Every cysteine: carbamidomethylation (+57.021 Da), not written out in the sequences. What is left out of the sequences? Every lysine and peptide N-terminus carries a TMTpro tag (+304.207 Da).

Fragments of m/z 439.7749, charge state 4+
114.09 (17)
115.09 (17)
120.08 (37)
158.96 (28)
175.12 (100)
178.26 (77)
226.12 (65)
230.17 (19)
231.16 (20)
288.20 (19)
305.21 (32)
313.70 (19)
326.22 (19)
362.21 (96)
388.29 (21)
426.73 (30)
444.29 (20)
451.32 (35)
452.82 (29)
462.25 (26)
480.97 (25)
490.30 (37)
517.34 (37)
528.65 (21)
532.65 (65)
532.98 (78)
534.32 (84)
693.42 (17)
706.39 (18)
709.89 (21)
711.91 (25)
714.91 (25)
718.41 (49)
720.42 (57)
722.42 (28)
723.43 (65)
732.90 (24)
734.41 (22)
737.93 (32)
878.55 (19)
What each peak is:
- 175.12: y1
- 288.20: y2
- 452.82: y5++
- 517.34: y6++
- 231.16: b1++
- 362.21: b3++
- 426.73: b4++
- 462.25: b5++
- 490.30: b7+++
- 706.39: b3-NH3
- 120.08: imm(F)
- 305.21: intact tag
Best match: RFDEAIKLR (0.99)
Molecular formula: C67[13C]14H136N18[15N]4O20; Calculated monoisotopic mass: 1755.0652 Da; Explained intensity: 33%; Backbone bonds with an ion: 6 of 8; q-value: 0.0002; Organism: Mus musculus; Neutral mass: 1755.070 Da

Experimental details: The biological source of the sample is Mus musculus. The sample: material: heart. enzyme=trypsin. MS/MS on Orbitrap Fusion Lumos, fragmentation by HCD.